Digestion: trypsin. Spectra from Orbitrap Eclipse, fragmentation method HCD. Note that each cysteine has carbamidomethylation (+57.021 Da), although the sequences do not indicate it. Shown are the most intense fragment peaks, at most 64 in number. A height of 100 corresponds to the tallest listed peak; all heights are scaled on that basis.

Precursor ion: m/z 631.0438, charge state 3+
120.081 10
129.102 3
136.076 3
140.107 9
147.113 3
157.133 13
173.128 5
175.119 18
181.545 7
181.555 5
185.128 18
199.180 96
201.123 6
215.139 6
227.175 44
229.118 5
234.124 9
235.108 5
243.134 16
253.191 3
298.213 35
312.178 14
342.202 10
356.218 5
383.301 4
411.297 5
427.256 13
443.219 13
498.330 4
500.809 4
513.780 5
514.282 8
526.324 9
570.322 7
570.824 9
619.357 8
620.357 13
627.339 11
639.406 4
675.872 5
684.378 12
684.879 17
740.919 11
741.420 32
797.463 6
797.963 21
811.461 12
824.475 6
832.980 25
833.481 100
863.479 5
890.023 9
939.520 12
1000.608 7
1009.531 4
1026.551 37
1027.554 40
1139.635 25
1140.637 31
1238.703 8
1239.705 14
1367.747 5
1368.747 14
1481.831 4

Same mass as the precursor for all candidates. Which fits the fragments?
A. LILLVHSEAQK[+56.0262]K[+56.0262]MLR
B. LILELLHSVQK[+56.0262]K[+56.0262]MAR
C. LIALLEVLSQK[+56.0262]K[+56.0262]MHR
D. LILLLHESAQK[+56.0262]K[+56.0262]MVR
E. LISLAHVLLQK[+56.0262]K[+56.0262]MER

C, LIALLEVLSQK[+56.0262]K[+56.0262]MHR. Matched ions (b and y): 3 for A, 3 for B, 19 for C, 3 for D and 4 for E.

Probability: 0.90
Annotated peaks:
157.133: internal IA-CO
173.128: internal LS-CO
175.119: y(1)
185.128: internal IA
199.180: a(2)
201.123: internal LS
215.139: internal LE-CO
227.175: b(2)
229.118: internal EV
243.134: internal LE
298.213: b(3)
312.178: y(2)
342.202: internal LEV
356.218: internal LLE
383.301: a(4)
411.297: b(4)
427.256: internal ALLE
443.219: y(3)
513.780: y(7)^2
570.322: y(8)^2
570.824: y(8)^2+i
627.339: y(4)
684.378: y(10)^2
684.879: y(10)^2+i
740.919: y(11)^2
797.463: y(12)^2
811.461: y(5)
832.980: y(13)^2
939.520: y(6)
1009.531: y(7)-NH3
1026.551: y(7)
1027.554: y(7)+i
1139.635: y(8)
1140.637: y(8)+i
1238.703: y(9)
1367.747: y(10)